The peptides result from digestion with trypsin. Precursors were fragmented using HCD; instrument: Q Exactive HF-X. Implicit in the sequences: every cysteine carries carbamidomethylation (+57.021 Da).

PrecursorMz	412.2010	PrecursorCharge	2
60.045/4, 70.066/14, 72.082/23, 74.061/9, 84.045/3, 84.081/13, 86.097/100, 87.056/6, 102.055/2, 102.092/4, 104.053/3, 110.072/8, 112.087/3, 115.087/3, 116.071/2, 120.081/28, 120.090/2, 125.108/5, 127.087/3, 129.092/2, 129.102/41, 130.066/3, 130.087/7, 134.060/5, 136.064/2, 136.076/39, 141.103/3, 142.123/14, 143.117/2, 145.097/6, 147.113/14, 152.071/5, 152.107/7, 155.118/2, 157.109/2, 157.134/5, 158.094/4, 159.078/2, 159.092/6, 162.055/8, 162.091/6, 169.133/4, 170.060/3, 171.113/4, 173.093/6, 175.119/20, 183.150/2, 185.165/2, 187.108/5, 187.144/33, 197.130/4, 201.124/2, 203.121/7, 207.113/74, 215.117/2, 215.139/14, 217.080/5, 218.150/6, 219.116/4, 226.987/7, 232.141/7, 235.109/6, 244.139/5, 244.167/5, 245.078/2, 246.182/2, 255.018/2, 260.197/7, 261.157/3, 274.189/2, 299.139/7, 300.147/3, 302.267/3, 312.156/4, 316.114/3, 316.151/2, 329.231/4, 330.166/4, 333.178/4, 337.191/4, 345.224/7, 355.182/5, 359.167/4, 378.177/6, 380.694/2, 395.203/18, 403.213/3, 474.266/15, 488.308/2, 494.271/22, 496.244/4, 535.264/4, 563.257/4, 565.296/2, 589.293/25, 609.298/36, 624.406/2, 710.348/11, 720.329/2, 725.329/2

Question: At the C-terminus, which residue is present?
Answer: Arginine (R)

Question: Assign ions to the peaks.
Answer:
175.12 y1 +R
274.19 y2 +V
345.22 y3 +A
474.27 y4 +E
589.29 y5 +D
235.11 b2 +SF
157.11 y1-H2O
158.09 y1-NH3
60.05 a1
207.11 a2
316.11 DEA internal
72.08 imm. V
84.05 imm. E-H2O
102.06 imm. E
112.09 imm. R-NH3
120.08 imm. F

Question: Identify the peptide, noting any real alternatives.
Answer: SFDEAVR
Conf.: 98%
Could also be: -
Probably co-isolated: LTDVYGR/2 at m/z 412.22, with b2 215.14, y2 232.14, b3 330.17, y3 395.20, y4 494.27, y5 609.30, y6 710.35